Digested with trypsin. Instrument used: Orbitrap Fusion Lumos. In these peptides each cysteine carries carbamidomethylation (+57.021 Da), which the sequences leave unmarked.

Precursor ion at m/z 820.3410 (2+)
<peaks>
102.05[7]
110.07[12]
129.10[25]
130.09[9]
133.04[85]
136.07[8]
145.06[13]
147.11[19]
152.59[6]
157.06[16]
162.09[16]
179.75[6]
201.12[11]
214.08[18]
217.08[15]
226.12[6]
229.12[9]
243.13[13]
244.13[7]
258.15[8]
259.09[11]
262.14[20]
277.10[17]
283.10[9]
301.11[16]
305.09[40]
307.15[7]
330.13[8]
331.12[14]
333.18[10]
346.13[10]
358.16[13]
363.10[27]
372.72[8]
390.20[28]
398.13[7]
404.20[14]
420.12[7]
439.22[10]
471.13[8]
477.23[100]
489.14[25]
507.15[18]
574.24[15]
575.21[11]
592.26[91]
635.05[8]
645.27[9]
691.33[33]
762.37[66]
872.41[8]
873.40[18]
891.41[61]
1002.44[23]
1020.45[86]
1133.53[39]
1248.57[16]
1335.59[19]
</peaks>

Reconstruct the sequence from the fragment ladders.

Taking the precursor at m/z 820.3410 with its charge of 2+, we get a neutral mass of 1638.667 Da.

Here is the y series, read from the C-terminus and starting from water plus a proton (19.018):
y1 147.11: +128.09 = K
y2 262.14: +115.03 = D
y3 333.18: +71.04 = A
y4 390.20: +57.02 = G
y5 477.23: +87.03 = S
y6 592.26: +115.03 = D
y7 691.33: +99.07 = V
y8 762.37: +71.04 = A
y9 891.41: +129.04 = E
y10 1020.45: +129.04 = E
y11 1133.53: +113.08 = L/I
y12 1248.57: +115.04 = D
y13 1335.59: +87.02 = S
What is left from the last y ion to MH+: 304.08 = residues left unassigned

b fragments, read from the N-terminus, starting with one proton (1.007):
b2 145.06: +144.05 = a gap consistent with G + S
b3 305.09: +160.03 = C(+57.02)
b5 507.15: +202.06 = a gap consistent with A + M, or D + S

Putting the steps together: <gap 144.05>CSDLEEAVDSGADK. This is not a full sequence. Read L as L or I.

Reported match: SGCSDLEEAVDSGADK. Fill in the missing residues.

The gap of 144.05 is SG, calculated 144.053.
Its calculated mass is 1638.668 Da, and the precursor gives 1638.667.

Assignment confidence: 0.99
Assigned peaks: 477.23 is y5 | 592.26 is y6 | 1020.45 is y10 | 133.04 is C(cam) immonium | 762.37 is y8 | 891.41 is y9 | 305.09 is b3 | 1133.53 is y11 | 691.33 is y7 | 390.20 is y4 | 363.10 is int CSD | 489.14 is b5-H2O | 129.10 is y1-H2O | 1002.44 is y10-H2O | 262.14 is y2 | 147.11 is y1 | 1335.59 is y13 | 507.15 is b5 | 873.40 is y9-H2O | 277.10 is a3 | 1248.57 is y12 | 574.24 is y6-H2O | 331.12 is int DSGA | 145.06 is b2 | 243.13 is int LE | 358.16 is int DLE | 259.09 is int EE | 201.12 is int DL-CO | 333.18 is y3 | 130.09 is y1-NH3 | 229.12 is int DL | 330.13 is int EEA | 244.13 is y2-H2O | 102.05 is E immonium